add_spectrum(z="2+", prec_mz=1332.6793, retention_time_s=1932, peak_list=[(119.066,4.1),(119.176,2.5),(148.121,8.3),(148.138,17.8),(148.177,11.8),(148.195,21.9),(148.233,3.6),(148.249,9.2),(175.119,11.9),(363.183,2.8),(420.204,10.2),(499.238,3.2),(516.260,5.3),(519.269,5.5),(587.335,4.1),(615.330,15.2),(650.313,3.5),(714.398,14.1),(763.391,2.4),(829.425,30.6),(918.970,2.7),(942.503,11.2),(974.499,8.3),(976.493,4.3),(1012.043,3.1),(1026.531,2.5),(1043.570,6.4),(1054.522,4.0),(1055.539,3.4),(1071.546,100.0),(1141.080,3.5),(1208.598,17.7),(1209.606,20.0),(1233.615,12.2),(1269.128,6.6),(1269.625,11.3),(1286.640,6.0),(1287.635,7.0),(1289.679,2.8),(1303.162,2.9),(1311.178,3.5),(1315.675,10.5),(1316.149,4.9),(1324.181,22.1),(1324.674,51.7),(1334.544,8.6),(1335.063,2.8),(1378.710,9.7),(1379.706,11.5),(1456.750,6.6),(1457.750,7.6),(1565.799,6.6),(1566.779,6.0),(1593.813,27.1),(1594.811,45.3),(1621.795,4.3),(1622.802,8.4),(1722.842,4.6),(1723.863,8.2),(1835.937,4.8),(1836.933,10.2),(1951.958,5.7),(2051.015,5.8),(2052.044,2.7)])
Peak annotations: {"y1 +R": 175.119, "y3 +GM": 363.183, "y4 +G": 420.204, "y5 +V": 519.269, "y6 +M": 650.313, "y7 +L": 763.391, "y9 +PN": 974.499, "y10 +P": 1071.546, "y11 +H": 1208.598, "y13 +GI": 1378.710, "y16 +GGE": 1621.795, "y17 +T": 1722.842, "y18 +I": 1835.937, "b5": 516.260, "b6 +V": 615.330, "b7 +V": 714.398, "b8 +D": 829.425, "b9 +I": 942.503, "b13": 1286.640, "b15 +GI": 1456.750, "b16 +H": 1593.813, "y10-NH3": 1054.522, "b5-NH3": 499.238, "b10-NH3": 1026.531, "b13-NH3": 1269.625, "a6": 587.335, "y11 13C": 1209.606, "b13 13C": 1287.635, "y13 13C": 1379.706, "b15 13C": 1457.750, "b16 13C": 1594.811, "y16 13C": 1622.802, "y18 13C": 1836.933}
Possible identities:
#1 KAGQMVVDITGGEGIHPPNLMVGGMR: 0.99
Mods: none; Theoretical neutral mass: 2663.3346 Da; Precursor mass error: +3.6 ppm; Intensity explained: 62%; Backbone bonds with an ion: 16 of 25

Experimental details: The study's record names Nitratidesulfovibrio vulgaris str. Hildenborough and Methanococcus maripaludis S2. Sample details: treatment: monoculture; material: whole cells; medium: CCMA medium, anaerobic, 37 °C; time: stationary phase. The digestion used trypsin. Instrument: Orbitrap Exploris 480; fragmentation: HCD.